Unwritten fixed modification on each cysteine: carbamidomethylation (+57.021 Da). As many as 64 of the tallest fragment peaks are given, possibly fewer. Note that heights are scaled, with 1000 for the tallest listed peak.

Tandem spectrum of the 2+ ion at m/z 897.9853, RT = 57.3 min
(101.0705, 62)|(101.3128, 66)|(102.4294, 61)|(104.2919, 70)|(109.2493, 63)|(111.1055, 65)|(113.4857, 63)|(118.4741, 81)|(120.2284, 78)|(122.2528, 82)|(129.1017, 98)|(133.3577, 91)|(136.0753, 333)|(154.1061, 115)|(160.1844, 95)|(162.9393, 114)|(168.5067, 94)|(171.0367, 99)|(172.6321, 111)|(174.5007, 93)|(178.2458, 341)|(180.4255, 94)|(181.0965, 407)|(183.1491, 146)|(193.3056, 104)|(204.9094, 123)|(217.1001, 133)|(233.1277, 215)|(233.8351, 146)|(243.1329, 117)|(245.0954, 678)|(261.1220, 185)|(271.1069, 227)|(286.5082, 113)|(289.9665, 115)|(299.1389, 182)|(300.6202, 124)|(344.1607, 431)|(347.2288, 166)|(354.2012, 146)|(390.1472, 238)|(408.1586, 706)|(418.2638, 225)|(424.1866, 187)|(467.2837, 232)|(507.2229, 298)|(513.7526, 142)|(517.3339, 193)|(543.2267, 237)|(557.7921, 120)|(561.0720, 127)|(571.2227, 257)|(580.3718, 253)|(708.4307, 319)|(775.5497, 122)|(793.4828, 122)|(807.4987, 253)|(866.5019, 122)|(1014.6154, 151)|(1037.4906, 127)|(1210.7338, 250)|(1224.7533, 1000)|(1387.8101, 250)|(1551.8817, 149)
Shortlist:
  M[Oxidation]PYYPIE[Methyl]LLQVATVK, probability 45%
  M[Oxidation]PYYPLE[Methyl]LLQVATVK, probability 45%
  another sequence or form, probability 10%
Observed mass: 1793.956 Da
Explained peaks for the leading candidate:
347.2288,y3
418.2638,y4
517.3339,y5
1014.6154,y9
1224.7533,y11
1387.8101,y12
245.0954,b2
408.1586,b3
571.2227,b4
1037.4906,b8
129.1017,y1-H2O
181.0965,b2-CH4SO
344.1607,b3-CH4SO
390.1472,b3-H2O
507.2229,b4-CH4SO
217.1001,a2
543.2267,a4
354.2012,internal-PIE[Methyl]
424.1866,internal-PYY
467.2837,internal-PIE[Methyl]L
580.3718,internal-PIE[Methyl]LL
708.4307,internal-PIE[Methyl]LLQ
101.0705,immonium Q
136.0753,immonium Y

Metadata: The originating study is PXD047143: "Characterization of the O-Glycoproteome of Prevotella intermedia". The sample under study is from Prevotella intermedia ATCC 25611 = DSM 20706. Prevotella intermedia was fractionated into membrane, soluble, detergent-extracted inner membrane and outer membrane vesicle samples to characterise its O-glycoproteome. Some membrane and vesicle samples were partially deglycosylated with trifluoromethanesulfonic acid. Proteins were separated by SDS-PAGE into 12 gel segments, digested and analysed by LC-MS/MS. Recorded for this sample: strain: ATCC 25611. Proteins were cut into peptides with trypsin. Analysis was carried out on Orbitrap Fusion Lumos.